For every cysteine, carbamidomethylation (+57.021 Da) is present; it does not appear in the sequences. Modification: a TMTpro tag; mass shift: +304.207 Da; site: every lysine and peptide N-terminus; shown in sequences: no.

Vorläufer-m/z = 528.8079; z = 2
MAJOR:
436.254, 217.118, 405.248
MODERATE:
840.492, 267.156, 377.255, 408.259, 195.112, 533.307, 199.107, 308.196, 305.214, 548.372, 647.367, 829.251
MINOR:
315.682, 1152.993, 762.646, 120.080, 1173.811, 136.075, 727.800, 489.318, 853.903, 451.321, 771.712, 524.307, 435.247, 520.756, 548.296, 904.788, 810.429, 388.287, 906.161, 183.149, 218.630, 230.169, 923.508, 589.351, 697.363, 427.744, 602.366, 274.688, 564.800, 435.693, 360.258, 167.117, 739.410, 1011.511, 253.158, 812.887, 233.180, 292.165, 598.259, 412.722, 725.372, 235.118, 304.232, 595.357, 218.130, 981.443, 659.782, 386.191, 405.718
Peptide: MPPPLPT
Confidence: 50%
Next best: something else (prob. 50%)
Ions assigned:
217.118	y2
524.307	y5
436.254	b1
533.307	b2
840.492	b5
199.107	y2-H2O
408.259	a1
602.366	a3
167.117	PP-CO internal
195.112	PP internal
292.165	PPP internal
308.196	PPL internal
405.248	PPPL internal
305.214	tag ion

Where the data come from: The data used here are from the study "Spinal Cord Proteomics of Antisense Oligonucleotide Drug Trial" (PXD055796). The sample under study is from Homo sapiens. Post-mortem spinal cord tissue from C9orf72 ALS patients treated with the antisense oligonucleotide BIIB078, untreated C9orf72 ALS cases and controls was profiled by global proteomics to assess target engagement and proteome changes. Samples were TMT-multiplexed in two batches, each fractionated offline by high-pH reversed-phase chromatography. Sample details: run type: fraction series; material: spinal cord tissue; extract: high-pH reversed-phase peptide fraction; fraction: 05. Digestion: trypsin. Precursors were fragmented using HCD; instrument: Orbitrap Astral.